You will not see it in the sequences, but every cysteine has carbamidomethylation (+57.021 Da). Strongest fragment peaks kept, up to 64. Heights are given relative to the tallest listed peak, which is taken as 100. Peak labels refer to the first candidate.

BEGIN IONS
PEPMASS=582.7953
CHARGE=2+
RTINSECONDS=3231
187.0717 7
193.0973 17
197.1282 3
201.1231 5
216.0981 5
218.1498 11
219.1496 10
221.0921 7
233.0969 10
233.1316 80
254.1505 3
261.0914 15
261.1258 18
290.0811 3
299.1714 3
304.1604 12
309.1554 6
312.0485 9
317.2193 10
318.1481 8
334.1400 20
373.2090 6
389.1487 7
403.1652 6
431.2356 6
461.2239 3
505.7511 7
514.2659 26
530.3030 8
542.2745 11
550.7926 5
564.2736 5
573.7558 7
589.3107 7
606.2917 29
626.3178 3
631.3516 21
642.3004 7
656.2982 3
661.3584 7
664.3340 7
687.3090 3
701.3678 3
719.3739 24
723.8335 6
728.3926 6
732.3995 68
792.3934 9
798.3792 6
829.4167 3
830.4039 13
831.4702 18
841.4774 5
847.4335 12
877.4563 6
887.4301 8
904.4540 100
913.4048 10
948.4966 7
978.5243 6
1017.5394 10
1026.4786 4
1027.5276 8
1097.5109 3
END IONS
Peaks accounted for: [(197.1282, "b2-64"), (201.1231, "y2-17"), (218.1498, "y2"), (233.1316, "a2"), (254.1505, "b3-64"), (261.1258, "b2"), (290.0811, "internal-CE"), (299.1714, "internal-IGQ"), (317.2193, "y3"), (318.1481, "b3"), (389.1487, "internal-CEV"), (403.1652, "internal-ICE"), (550.7926, "precursor-64^2+"), (606.2917, "y5"), (701.3678, "y6-18"), (719.3739, "y6"), (829.4167, "y7-18"), (830.4039, "y7-17"), (847.4335, "y7"), (887.4301, "y8-17"), (904.4540, "y8"), (1017.5394, "y9")]
Candidate sequences:
* M(ox)IGQICEVAK | 0.99
Theoretical neutral mass: 1163.5679 Da
Error: +7.0 ppm
Species: Homo sapiens
Stretches of unproven order: C6-E7, A9-K10

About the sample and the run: Sample from Homo sapiens. Recorded for this sample: run type: fraction series; material: cell lysate tryptic digest; method: 2D SCX-RP UHPLC-MS/MS, long gradients; fraction: SCX 20 mM salt step. Proteins were subjected to digestion with trypsin. Ion dissociation was performed by HCD.